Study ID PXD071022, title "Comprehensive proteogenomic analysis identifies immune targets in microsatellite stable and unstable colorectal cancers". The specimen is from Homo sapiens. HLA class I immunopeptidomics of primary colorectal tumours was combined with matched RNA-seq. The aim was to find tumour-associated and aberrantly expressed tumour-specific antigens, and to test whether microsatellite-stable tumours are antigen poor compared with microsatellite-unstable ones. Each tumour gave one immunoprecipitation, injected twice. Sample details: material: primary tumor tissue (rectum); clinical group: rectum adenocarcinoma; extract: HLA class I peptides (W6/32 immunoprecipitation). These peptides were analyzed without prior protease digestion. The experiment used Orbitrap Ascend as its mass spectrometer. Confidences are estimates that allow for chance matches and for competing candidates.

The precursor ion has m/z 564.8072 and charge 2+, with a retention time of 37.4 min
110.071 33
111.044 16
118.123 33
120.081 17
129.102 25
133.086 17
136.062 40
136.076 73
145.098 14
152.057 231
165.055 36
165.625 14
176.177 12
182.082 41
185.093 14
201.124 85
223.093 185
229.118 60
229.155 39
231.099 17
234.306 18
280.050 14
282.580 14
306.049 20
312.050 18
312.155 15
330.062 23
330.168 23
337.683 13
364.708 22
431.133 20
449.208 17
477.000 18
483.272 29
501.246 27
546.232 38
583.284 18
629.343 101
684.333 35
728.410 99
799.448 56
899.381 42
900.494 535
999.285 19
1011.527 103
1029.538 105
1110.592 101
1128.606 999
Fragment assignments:
182.08,y1 +Y
501.25,y3 +RY
629.34,y4 +K
728.41,y5 +V
364.71,y5 2+
799.45,y6 +A
900.49,y7 +T
1029.54,y8 +E
229.12,b2 +VE
330.17,b3 +T
1011.53,y8-H2O
312.16,b3-H2O
201.12,a2
1128.61,prec
136.08,immonium Y
Interpretation: VETAVKRYY - 99%
Chemical formula: C52H81N13O15
Calculated mass: 1127.5975 Da
Explained intensity: 66%
Protein match: Macrophage-expressed gene 1 protein (MPEG1, Q2M385)